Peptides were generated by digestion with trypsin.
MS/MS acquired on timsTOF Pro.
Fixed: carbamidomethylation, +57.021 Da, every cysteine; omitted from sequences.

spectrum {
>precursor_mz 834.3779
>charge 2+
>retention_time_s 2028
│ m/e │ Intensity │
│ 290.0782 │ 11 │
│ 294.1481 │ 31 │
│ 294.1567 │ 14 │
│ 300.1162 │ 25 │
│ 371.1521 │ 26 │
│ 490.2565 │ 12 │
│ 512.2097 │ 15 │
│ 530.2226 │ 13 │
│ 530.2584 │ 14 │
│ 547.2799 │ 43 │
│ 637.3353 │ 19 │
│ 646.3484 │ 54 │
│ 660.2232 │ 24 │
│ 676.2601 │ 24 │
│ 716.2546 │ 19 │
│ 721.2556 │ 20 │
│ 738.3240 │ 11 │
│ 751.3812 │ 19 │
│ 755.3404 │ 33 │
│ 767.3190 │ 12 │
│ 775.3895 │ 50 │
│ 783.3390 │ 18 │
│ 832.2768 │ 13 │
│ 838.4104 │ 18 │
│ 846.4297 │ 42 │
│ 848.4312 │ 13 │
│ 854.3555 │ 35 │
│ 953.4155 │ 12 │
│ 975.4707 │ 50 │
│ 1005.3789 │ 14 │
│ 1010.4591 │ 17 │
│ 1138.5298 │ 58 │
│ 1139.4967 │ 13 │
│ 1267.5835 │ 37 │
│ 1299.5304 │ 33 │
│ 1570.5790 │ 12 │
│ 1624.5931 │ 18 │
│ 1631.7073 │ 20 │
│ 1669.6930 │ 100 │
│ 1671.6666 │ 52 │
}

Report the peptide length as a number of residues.
The peptide is 15 residues long.

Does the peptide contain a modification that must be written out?
No, there is none to report.

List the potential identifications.
GTNQEYEAEVGSEVR
Estimated confidence: very high

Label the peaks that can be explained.
y10 at 1138.53; y6 at 646.35; y9 at 975.47; y7 at 775.39; y5 at 547.28; y8 at 846.43; y11 at 1267.58; y13^2 at 755.34; b6-NH3 at 676.26; b5-H2O at 512.21; b9-NH3 at 1005.38; y5-NH3 at 530.26; b5 at 530.22; y4 at 490.26

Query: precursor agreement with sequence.
Calculation gives m/z 834.3790, hence an error of -1.3 ppm.